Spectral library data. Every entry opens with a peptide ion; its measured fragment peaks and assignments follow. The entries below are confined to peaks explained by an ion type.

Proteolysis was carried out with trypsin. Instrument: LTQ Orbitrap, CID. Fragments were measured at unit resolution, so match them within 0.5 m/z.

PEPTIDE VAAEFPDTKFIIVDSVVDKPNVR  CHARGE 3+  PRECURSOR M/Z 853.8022
{307.36, 3.2%} y5^2
{485.34, 10.1%} y4
{518.39, 3.1%} b5
{613.48, 31.6%} y5
{728.54, 7.6%} y6
{729.70, 2.9%} y6 M+1
{730.89, 31.6%} y19^3
{817.64, 3.0%} b15^2
{827.57, 12.1%} y7
{828.58, 7.5%} y7 M+1
{926.67, 2.4%} y8
{1013.51, 9.3%} y9
{1014.58, 7.3%} y9 M+1
{1021.98, 100.0%} y18^2
{1095.10, 8.5%} y19^2
{1128.73, 2.6%} y10
{1193.48, 2.2%} b22^2
{1195.50, 10.4%} y21^2
{1219.74, 4.3%} b11
{1220.78, 2.1%} b11 M+1
{1431.97, 2.1%} b13
Posterior probability: 99%